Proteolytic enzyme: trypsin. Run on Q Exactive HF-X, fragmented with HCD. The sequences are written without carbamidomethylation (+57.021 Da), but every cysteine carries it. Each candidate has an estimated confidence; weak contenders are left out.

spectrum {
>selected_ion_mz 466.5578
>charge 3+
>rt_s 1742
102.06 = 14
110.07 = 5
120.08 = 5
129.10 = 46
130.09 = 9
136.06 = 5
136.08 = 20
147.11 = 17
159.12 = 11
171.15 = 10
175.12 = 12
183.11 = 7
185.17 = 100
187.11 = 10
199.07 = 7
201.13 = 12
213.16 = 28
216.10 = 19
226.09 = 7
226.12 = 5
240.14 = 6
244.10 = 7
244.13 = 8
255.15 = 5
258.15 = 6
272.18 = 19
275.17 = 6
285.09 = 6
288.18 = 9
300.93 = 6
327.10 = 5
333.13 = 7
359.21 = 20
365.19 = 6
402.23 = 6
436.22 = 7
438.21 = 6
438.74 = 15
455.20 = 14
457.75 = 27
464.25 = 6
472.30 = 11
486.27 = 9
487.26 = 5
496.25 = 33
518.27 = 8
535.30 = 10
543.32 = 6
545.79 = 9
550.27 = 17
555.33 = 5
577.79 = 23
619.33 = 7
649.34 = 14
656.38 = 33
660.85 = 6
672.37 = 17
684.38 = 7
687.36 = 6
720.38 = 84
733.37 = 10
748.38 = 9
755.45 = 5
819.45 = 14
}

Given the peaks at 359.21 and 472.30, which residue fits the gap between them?
Taking the difference yields 113.09, in agreement with leucine or isoleucine (L/I), residue mass 113.08.

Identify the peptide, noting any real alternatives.
1. NEYDKEM(ox)LSPR (99%)

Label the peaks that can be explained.
immonium E = 102.06; immonium Y = 136.08; y1 = 175.12; a2 = 216.10; b2-H2O = 226.09; b2 = 244.10; y2-NH3 = 255.15; y2 = 272.18; y3 = 359.21; y7^2 = 438.74; y8-CH4SO^2 = 464.25; y4 = 472.30; y8^2 = 496.25; internal-KEM(ox)L = 518.27; y9-CH4SO^2 = 545.79; y5-CH4SO = 555.33; y9^2 = 577.79; y5 = 619.33; y6-CH4SO = 684.38; y6 = 748.38

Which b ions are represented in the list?
b2.

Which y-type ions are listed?
y1, y2, y3, y4, y5, y6, y7, y8 and y9.

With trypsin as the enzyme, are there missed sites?
1 in total, after K5.

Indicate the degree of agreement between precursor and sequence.
The mass error is +15.9 ppm, as the calculated m/z is 466.5504.